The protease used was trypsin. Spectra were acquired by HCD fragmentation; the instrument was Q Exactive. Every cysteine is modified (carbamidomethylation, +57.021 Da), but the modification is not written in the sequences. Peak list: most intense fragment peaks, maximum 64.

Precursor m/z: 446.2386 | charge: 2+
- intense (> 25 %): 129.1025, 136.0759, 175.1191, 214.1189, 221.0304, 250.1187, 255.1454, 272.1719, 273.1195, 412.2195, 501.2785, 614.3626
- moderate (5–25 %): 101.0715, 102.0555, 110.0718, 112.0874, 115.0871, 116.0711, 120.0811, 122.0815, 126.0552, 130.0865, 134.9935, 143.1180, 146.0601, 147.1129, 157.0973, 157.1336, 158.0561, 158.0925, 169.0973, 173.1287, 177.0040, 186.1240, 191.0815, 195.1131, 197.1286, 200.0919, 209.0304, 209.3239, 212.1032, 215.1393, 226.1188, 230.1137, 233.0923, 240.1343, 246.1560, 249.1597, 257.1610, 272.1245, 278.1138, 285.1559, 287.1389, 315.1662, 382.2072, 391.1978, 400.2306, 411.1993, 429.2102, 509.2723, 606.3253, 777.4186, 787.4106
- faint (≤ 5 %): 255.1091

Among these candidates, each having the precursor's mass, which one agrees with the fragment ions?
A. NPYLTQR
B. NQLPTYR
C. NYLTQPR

It is C, NYLTQPR. How many b and y ions does each candidate match? 3 for A, 2 for B and 8 for C.

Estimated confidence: confident, 99%
Ions assigned:
- y1+, 175.1191
- y5+, 614.3626
- a2+, 250.1187
- Imm-Y, 136.0759
- y4+, 501.2785
- y2-NH3+, 255.1454
- y2+, 272.1719
- int(QP), 226.1188
- y1-NH3+, 158.0925
- y3+, 400.2306
- b2+, 278.1138
- Imm-Q, 101.0715
- Imm-R-NH3, 112.0874
- y6+, 777.4186
- b3+, 391.1978
- int(LT-H2O), 197.1286
- int(TQ-H2O), 212.1032
- int(TQ), 230.1137
- int(LT), 215.1393